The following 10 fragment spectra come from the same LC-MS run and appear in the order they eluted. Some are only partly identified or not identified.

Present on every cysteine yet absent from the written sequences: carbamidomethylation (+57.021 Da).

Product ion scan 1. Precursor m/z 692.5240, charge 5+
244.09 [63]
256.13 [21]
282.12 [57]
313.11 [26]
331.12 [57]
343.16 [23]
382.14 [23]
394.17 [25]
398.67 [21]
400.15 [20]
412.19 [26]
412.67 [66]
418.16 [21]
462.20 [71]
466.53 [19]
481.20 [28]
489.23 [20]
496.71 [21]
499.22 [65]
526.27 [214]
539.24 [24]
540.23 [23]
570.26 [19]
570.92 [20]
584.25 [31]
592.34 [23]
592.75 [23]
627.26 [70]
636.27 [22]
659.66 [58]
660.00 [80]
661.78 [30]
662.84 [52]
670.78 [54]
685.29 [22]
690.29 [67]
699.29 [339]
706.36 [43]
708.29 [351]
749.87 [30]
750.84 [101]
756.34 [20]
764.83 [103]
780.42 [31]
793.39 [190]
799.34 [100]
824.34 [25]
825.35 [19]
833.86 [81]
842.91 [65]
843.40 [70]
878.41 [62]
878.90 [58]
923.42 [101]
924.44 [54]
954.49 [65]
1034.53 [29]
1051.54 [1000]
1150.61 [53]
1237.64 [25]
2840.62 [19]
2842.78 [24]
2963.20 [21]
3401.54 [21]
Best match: SGHGSSSSHVSSSSSGLSSAVSSSSSVPSSSTSTTRK isolated at M+1 (confidence 0.99)
Mods: none; Calculated monoisotopic mass: 3456.5837 Da; Order not shown by the fragments: S1-H3, G4-H9, S15-G16, S19-V21, S31-T32, S33-K37
Labelled peaks:
1051.54 → y10
708.29 → b16++
699.29 → b16-H2O++
526.27 → y10++
793.39 → y16++
764.83 → b17++
799.34 → b18-H2O++
462.20 → b10++
627.26 → b14-H2O++
412.67 → b9++
954.49 → y9
282.12 → b3
670.78 → b15-H2O++
1150.61 → y11
662.84 → y13++
706.36 → y14++
780.42 → y7
749.87 → y15++
1237.64 → y12
824.34 → b9
539.24 → b18+++
540.23 → b12-H2O++
592.34 → y5
592.75 → b13++
636.27 → b14++
496.71 → b11-H2O++

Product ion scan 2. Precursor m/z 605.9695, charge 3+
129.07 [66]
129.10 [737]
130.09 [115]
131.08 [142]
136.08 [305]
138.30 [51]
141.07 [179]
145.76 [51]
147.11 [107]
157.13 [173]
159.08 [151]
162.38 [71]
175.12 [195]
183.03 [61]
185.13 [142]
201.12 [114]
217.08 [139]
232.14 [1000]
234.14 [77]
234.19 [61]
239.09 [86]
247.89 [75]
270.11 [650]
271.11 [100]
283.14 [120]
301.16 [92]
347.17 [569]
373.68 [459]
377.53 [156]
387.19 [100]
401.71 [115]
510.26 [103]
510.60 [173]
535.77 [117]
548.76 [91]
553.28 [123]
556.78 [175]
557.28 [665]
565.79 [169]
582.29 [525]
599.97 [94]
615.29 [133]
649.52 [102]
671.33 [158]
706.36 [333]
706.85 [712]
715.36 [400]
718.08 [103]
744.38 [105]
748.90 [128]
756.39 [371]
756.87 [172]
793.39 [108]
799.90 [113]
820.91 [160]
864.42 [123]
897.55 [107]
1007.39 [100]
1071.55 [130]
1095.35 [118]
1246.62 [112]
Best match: ASEVAIDIRDNERN[Deamidated]GR (confidence 0.90)
Mods: deamidation on N14; Calculated monoisotopic mass: 1814.8871 Da; Order not shown by the fragments: E3-V4, A5-D7, I8-D10, N11-R13
Labelled peaks:
232.14 → y2
706.85 → y12-NH3++
557.28 → y9-NH3++
270.11 → b3-H2O
347.17 → y3
582.29 → y15+++
373.68 → y6++
715.36 → y12++
756.39 → y13-NH3++
706.36 → y12-H2O++
175.12 → y1
141.07 → b2-H2O
556.78 → y9-H2O++
157.13 → int AI-CO
565.79 → y9++
820.91 → y14-NH3++
671.33 → y11-NH3++
159.08 → b2
131.08 → a2
185.13 → int AI
217.08 → int SE
615.29 → y5-NH3
864.42 → y15-NH3++
553.28 → y14+++
387.19 → b4
599.97 → prec-H2O+++

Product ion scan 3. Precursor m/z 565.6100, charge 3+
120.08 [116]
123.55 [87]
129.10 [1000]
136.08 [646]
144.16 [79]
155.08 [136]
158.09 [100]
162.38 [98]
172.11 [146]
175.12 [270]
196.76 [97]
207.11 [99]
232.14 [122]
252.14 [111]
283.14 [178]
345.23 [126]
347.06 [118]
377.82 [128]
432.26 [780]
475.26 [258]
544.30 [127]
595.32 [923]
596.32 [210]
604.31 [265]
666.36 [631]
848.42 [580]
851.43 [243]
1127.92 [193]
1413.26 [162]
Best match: DKDQTTGPGQAYSLGR isolated at M+1 (confidence 0.98)
Mods: none; Calculated monoisotopic mass: 1692.8067 Da; Order not shown by the fragments: D1-Q4, T5-P8, G9-Q10
Labelled peaks:
595.32 → y5
432.26 → y4
136.08 → immonium Y
666.36 → y6
175.12 → y1
604.31 → y12++
851.43 → y8
283.14 → int PGQ
155.08 → int GP
345.23 → y3
232.14 → y2
158.09 → y1-NH3

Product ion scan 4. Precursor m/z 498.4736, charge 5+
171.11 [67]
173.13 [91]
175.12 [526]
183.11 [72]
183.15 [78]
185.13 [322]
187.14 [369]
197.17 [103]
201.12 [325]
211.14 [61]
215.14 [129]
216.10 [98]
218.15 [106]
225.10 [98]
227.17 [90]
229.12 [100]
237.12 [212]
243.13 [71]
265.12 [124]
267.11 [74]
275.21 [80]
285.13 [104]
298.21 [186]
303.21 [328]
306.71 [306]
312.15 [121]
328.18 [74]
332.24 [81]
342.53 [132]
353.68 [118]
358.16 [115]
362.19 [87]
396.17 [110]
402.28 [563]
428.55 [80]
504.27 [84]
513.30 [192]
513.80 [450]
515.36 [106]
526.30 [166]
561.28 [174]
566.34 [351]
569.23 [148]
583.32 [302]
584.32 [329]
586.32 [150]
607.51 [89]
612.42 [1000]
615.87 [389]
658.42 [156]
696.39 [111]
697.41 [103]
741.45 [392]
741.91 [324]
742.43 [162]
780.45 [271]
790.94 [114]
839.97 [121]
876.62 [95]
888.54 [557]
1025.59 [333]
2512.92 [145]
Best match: KISQEHSPVDLEVHFEPLVKR isolated at M+1 (confidence 0.99)
Mods: none; Calculated monoisotopic mass: 2486.3282 Da; Order not shown by the fragments: K1-E5, S7-P8, V9-D10, L11-V13
Labelled peaks:
612.42 → y5
402.28 → y3
888.54 → y7
175.12 → y1
513.80 → y8++ 13C
741.45 → y6
1025.59 → y8
303.21 → y2
201.12 → int IS
306.71 → y5++
513.30 → y8++
561.28 → b10++
586.32 → b5
342.53 → y8+++
215.14 → int LE-CO
312.15 → int PVD
353.68 → b6-NH3++
358.16 → int DLE
790.94 → y13++
515.36 → y4
285.13 → int HF
229.12 → int DL
216.10 → int SQ
225.10 → int HS
173.13 → int IS-CO
362.19 → b6++
183.15 → int PL-CO
267.11 → int EH
328.18 → int VDL
183.11 → int IS-H2O
243.13 → int LE
211.14 → int PL

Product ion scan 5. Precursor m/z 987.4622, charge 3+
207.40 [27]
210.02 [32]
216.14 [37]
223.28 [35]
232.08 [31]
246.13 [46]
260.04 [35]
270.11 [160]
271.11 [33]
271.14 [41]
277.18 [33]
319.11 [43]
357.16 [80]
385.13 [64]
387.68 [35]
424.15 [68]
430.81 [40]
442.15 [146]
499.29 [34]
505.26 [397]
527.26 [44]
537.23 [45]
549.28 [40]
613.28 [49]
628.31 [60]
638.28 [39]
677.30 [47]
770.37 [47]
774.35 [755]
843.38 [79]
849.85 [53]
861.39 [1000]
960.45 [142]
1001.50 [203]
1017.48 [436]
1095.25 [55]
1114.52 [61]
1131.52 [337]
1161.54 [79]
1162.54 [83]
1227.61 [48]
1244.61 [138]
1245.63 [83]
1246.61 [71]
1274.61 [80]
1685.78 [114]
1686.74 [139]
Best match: TSGKPVCASLCIGPDGDLNGVSPGDCAVR isolated at M+1 (confidence 0.90)
Mods: only the fixed ones; Calculated monoisotopic mass: 2958.3634 Da; Order not shown by the fragments: T1-L10, G13-D17, G24-D25, C26-R29
Labelled peaks:
861.39 → y8
774.35 → y7
1017.48 → y10
505.26 → y4
1131.52 → y11
1001.50 → b10
270.11 → int GPD
960.45 → y9
1244.61 → y12
1685.78 → y17
1162.54 → b11 13C
1274.61 → b12
357.16 → int PVC
1161.54 → b11
843.38 → y17++
385.13 → int PDGD
1114.52 → y11-NH3
628.31 → int PVCASL
677.30 → y6
319.11 → int CAS
271.14 → int NGV
387.68 → y7++
232.08 → int CA

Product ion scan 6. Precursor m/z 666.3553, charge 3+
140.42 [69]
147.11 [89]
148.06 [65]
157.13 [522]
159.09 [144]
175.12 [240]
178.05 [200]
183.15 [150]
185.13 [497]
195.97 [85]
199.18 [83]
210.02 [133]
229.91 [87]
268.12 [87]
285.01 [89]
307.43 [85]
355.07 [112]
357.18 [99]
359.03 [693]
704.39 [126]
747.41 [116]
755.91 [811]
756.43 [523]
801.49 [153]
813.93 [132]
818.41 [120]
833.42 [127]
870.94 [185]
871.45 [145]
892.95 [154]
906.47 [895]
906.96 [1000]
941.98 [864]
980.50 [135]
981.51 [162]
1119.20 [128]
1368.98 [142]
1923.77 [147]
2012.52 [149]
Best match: LAADDFRVKFESELSIR isolated at M+1 (confidence 0.99)
Mods: none; Calculated monoisotopic mass: 1995.0425 Da; Order not shown by the fragments: F6-K9, S12-I16
Labelled peaks:
906.47 → y15++
941.98 → y16++
755.91 → y12++
157.13 → a2
185.13 → b2
175.12 → y1
870.94 → y14++
981.51 → y8 13C
980.50 → y8
833.42 → y7
704.39 → y6
747.41 → y12-NH3++

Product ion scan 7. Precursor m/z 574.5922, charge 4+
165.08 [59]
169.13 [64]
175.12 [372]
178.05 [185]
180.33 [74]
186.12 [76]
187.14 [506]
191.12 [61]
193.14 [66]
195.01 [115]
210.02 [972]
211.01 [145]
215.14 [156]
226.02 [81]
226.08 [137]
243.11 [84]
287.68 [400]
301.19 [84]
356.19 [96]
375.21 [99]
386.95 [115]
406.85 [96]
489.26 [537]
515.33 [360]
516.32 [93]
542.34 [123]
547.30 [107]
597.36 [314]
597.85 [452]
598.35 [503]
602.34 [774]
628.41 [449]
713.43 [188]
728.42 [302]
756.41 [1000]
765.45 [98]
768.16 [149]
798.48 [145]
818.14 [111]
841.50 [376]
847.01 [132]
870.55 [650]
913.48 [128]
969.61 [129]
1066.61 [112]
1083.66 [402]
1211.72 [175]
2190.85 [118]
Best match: AFRNIPGITLQNVNKLNLLR isolated at M+1 (confidence 0.99)
Mods: none; Calculated monoisotopic mass: 2293.3383 Da; Order not shown by the fragments: A1-R3, T9-L10, N14-K15, N17-L19
Labelled peaks:
756.41 → b7
602.34 → b5
870.55 → y7
489.26 → b4
187.14 → int IT-CO
598.35 → y10-NH3++ 13C
597.85 → y10-NH3++
628.41 → y5
1083.66 → y9
175.12 → y1
515.33 → y4
728.42 → a7
713.43 → y12++
1211.72 → y10
215.14 → int IT
798.48 → y14++
847.01 → y15++
969.61 → y8
542.34 → y9++
1066.61 → b10-NH3
375.21 → b3
765.45 → prec+++
356.19 → int LQN
243.11 → int QN
191.12 → a2

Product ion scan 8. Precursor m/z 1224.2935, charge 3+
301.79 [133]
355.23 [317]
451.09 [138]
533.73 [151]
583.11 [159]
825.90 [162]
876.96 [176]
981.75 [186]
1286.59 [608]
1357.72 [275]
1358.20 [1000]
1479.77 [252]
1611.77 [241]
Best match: LQIVEEGGEPEAIINALGPKPN[Deamidated]IPAGTPDDETVER isolated at M+1 (confidence 0.30); else LQIVEEGGEPEAIINALGPKPNIPAGTPDDETVER isolated at M+2 (confidence 0.20); else LQIVEEGGEPEAIIN[Deamidated]ALGPKPNIPAGTPDDETVER isolated at M+1 (confidence 0.05); else other (confidence 0.45)
A deamidated peptide is hard to tell from a heavier isotope of the unmodified one.
Labelled peaks (best match):
1358.20 → y26++
1286.59 → y12
355.23 → b3
1611.77 → y15

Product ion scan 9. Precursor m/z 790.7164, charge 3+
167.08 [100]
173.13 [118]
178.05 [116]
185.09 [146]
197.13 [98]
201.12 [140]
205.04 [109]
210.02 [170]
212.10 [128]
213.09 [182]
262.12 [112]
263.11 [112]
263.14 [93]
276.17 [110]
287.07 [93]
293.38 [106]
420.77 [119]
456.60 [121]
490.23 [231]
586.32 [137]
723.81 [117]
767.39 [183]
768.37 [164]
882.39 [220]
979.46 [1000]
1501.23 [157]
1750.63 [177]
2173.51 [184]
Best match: FKMPSISGPNISMPDMDFNLK isolated at M+1 (confidence 0.60); else other (confidence 0.40)
Labelled peaks:
979.46 → y8
490.23 → y8++
882.39 → y7
767.39 → y6
276.17 → b2

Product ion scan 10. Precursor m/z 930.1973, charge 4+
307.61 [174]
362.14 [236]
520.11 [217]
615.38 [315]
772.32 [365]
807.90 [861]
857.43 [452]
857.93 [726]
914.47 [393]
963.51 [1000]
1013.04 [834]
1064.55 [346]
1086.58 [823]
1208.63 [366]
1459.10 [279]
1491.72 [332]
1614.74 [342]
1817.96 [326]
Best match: ALDHNGDSEVDFNEFVVLVAALTCACHDRSPKK isolated at M+3 (confidence 0.55); else other (confidence 0.45)
Labelled peaks:
963.51 → y17++
807.90 → y14++
1013.04 → y18++
1086.58 → y19++
857.93 → y15++ 13C
857.43 → y15++
772.32 → b14++
615.38 → y5

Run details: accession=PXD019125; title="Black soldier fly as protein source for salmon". The sample originates from Salmo salar. Skin mucus soluble protein (20 µg in PBS, pH 8 with ammonium bicarbonate) digested with trypsin overnight; nanoLC (Ultimate 3000) coupled to Q Exactive LC-MS/MS; MaxQuant label-free (MaxLFQ) quantification against salmon proteome. Experimental condition: material: skin mucus; time: 7 weeks of feeding. Proteolysis was carried out with trypsin. Spectra were recorded on Q Exactive using HCD fragmentation.